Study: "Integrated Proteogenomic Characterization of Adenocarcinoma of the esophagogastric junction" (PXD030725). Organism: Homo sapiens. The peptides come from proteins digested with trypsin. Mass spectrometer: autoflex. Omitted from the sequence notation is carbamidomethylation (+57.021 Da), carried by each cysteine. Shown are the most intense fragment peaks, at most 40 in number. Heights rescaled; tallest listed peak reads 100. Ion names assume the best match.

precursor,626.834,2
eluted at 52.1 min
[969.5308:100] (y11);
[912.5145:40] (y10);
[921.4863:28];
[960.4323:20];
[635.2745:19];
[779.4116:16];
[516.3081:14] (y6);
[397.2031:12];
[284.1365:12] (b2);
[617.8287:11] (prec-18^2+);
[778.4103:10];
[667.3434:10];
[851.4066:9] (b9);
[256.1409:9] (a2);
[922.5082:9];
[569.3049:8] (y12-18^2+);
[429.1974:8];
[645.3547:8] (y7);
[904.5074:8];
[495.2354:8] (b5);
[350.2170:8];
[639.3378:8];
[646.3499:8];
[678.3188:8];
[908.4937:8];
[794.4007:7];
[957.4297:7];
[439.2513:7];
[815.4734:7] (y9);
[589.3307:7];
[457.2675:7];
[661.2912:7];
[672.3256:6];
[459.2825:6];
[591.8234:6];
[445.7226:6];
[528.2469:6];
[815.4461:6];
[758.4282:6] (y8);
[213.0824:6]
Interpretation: [Delta:H(2)C(2)]-AWGPGLEGGVVGK
Match confidence: fair
Observed mass: 1251.653 Da